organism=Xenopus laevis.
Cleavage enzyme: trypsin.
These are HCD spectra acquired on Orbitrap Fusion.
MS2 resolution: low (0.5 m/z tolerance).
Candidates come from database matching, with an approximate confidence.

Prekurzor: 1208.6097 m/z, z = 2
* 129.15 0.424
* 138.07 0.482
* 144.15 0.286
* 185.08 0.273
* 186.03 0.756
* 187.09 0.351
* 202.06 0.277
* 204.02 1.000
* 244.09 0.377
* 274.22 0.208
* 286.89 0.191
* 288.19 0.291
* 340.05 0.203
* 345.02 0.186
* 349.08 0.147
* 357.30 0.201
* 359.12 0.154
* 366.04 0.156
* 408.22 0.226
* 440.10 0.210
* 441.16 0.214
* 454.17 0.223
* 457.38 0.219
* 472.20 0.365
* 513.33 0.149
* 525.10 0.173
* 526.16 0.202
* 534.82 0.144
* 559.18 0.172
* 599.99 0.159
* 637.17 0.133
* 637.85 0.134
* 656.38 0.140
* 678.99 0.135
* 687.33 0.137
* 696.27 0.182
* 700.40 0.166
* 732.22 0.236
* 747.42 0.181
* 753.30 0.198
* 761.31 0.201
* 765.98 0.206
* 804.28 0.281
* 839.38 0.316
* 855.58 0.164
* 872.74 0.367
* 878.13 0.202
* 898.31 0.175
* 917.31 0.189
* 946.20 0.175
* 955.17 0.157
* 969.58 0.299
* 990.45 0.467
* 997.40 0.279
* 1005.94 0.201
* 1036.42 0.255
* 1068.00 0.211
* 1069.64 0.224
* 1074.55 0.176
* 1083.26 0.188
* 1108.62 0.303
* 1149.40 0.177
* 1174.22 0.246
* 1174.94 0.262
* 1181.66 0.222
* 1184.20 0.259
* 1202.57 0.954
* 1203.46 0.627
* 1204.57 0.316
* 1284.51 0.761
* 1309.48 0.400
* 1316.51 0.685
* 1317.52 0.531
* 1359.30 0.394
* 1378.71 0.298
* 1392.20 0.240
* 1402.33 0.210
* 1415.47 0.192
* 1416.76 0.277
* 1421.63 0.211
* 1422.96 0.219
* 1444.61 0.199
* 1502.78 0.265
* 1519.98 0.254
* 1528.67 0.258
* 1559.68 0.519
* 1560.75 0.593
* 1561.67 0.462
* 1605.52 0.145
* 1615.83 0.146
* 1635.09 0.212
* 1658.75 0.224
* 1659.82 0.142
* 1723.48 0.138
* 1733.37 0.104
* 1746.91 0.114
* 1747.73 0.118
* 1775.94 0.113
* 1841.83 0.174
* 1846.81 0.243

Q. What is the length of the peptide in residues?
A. Number of residues: 23.

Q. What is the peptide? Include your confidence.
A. LADGNVTSVGSVNPDQDFQALLR (firm, 99%)

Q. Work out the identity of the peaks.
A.
b2	185.08
y2	288.19
b5-NH3 or y4-H2O	454.17
y4	472.20
y6	747.42
b9-H2O	839.38
y8	990.45
y10	1202.57
y10 isotope	1203.46
y11	1316.51
y11 isotope	1317.52
y13	1502.78
y14	1559.68
y14 isotope	1560.75
y15	1658.75
y15 isotope	1659.82
y17	1846.81

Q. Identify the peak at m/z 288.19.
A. The peak at m/z 288.19 belongs to y2, i.e. the last 2 residues (LR), charge 1+.

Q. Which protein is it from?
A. X-ray repair cross-complementing protein 5 (xrcc5.L, Q6DDS9), residues 576 to 598; it is shared, with other genes numbering 1.

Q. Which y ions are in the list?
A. y2, y4, y6, y8, y10, y11, y13, y14, y15 and y17.